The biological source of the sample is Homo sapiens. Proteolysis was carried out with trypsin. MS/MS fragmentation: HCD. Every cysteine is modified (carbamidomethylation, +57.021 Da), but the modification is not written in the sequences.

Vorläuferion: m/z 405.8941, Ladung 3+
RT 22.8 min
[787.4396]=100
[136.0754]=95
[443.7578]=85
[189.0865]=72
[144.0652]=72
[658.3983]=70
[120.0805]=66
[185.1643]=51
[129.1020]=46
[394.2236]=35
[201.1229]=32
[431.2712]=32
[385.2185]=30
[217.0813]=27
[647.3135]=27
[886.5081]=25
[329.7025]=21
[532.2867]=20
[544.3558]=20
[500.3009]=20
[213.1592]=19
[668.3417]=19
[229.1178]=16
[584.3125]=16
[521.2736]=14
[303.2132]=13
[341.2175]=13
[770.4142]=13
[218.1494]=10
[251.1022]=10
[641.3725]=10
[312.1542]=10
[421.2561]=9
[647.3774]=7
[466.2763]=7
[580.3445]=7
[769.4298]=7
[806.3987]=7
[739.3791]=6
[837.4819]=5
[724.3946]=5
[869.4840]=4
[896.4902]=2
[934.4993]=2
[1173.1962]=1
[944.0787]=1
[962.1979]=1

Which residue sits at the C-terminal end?
R, that is, arginine.

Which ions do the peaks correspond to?
303.2132 = y2 +KR; 431.2712 = y3 +Q; 544.3558 = y4 +I; 658.3983 = y5 +N; 329.7025 = y5 2+; 787.4396 = y6 +E; 394.2236 = y6 2+; 886.5081 = y7 +V; 443.7578 = y7 2+; 500.3009 = y8 2+ +I; 217.0813 = b2 +DT; 641.3725 = y5-NH3; 769.4298 = y6-H2O; 770.4142 = y6-NH3; 385.2185 = y6-H2O 2+; 869.4840 = y7-NH3; 312.1542 = b3-H2O; 189.0865 = a2; 185.1643 = IV-CO internal; 201.1229 = VE-CO internal; 213.1592 = IV internal; 229.1178 = VE internal

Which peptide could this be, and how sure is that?
1. DTIVENIQKR 0.99

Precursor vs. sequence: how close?
By calculation the m/z is 405.8946, which means an error of -1.2 ppm.